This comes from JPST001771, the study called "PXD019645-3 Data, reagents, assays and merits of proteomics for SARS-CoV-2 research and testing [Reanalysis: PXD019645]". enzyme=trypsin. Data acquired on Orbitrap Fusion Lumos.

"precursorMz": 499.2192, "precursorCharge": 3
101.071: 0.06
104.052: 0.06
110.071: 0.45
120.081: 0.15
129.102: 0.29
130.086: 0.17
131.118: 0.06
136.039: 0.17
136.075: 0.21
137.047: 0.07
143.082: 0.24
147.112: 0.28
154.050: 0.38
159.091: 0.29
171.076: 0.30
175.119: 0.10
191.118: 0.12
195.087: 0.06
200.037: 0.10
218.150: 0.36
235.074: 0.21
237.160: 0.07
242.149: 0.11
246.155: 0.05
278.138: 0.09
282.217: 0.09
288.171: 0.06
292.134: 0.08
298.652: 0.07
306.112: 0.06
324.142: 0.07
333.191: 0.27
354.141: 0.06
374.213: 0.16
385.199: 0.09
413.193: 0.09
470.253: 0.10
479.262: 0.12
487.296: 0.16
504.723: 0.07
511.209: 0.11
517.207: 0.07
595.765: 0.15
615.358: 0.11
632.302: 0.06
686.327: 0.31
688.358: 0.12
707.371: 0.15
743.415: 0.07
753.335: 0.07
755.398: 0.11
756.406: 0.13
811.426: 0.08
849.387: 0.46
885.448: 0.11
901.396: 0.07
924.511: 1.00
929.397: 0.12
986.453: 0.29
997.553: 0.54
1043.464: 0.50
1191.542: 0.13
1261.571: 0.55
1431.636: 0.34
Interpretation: SM[+15.9949]AFGHYSEHWK
Confidence: 99%
Mods: oxidation on M2
Molecular formula: C68H90N18O19S
Calculated mass: 1494.6350 Da
Mass error: +0.5 ppm
Explained intensity: 45%
Bonds covered: 9 of 11
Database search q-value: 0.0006
Peak identities: 147.112 [y1 +K]; 333.191 [y2 +W]; 470.253 [y3 +H]; 686.327 [y5 +SE]; 849.387 [y6 +Y]; 986.453 [y7 +H]; 1043.464 [y8 +G]; 595.765 [y9 2+ +F]; 1261.571 [y10 +A]; 235.074 [b2 +SM[+15.9949]]; 306.112 [b3 +A]; 129.102 [y1-H2O]; 130.086 [y1-NH3]; 171.076 [b2-CH4SO]; 354.141 [internal SEH]; 413.193 [internal AFGH]; 104.052 [imm. M]; 110.071 [imm. H]; 120.081 [imm. F]; 136.075 [imm. Y]; 159.091 [imm. W]